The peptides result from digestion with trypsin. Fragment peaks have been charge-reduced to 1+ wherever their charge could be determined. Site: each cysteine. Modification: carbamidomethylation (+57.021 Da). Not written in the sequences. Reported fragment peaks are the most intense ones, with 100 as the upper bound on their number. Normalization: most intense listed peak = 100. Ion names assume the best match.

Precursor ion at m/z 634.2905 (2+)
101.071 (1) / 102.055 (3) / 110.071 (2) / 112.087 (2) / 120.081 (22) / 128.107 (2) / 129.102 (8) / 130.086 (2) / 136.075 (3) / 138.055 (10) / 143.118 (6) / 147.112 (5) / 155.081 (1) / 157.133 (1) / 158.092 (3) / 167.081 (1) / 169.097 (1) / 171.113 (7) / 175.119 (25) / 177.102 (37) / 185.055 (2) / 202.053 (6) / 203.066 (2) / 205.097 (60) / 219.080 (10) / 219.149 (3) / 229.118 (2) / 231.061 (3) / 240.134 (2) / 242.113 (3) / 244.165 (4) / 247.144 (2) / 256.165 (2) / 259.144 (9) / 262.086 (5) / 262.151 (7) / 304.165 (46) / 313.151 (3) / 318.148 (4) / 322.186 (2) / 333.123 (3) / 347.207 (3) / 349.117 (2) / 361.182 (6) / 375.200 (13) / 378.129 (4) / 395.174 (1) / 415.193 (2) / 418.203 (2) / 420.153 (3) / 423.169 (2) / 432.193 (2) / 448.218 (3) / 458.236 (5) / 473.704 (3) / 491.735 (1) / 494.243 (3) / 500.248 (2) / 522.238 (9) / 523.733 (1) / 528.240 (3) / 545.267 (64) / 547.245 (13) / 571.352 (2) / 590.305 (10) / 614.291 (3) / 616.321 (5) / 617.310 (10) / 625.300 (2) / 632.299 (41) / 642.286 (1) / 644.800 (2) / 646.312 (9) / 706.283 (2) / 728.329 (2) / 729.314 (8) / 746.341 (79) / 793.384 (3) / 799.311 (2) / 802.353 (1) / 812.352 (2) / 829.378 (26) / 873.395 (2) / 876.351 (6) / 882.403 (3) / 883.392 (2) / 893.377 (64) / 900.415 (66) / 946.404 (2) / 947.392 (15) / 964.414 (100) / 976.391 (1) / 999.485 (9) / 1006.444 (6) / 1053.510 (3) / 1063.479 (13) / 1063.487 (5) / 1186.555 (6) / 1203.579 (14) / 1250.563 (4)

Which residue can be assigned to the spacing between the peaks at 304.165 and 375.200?
The distance between the peaks is 71.035, which fits the residue mass of alanine (A), 71.037.

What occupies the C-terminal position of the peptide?
Residue: arginine (R).

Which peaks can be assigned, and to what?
{"y1 +R": 175.119, "y3 +GE": 361.182, "y4 +S": 448.218, "y5 +P": 545.267, "y6 +S": 632.299, "y7 +N": 746.341, "y8 +M(+15.99)": 893.377, "y10 +VA": 1063.487, "b2 +GF": 205.097, "b3 +V": 304.165, "b4 +A": 375.200, "b5 +M(+15.99)": 522.238, "b10": 964.414, "y1-NH3": 158.092, "y5-NH3": 528.240, "y6-H2O": 614.291, "y7-H2O": 728.329, "y7-NH3": 729.314, "y8-CH4SO": 829.378, "y8-NH3": 876.351, "y9-CH4SO": 900.415, "y9-H2O++": 473.704, "y10-CH4SO": 999.485, "y10-NH3++": 523.733, "b5-CH4SO": 458.236, "b7-NH3": 706.283, "b8-H2O": 802.353, "b10-H2O": 946.404, "b10-NH3": 947.392, "a2": 177.102, "a4": 347.207, "a5": 494.243, "internal VA-CO": 143.118, "internal VA": 171.113, "internal AM(+15.99)": 219.080, "internal FV-CO": 219.149, "internal PSG": 242.113, "internal FV": 247.144, "internal M(+15.99)N": 262.086, "internal VAM(+15.99)": 318.148, "internal AM(+15.99)N": 333.123, "internal M(+15.99)NS": 349.117, "internal AM(+15.99)NS": 420.153, "internal VAM(+15.99)N": 432.193, "immonium E": 102.055, "immonium R-NH3": 112.087, "immonium F": 120.081}

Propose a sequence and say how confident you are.
GFVAM(+15.99)NSPSGER
Posterior probability: 0.99
Close rivals: none

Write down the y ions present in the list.
y1, y3, y4, y5, y6, y7, y8 and y10.

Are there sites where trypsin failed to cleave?
No missed sites.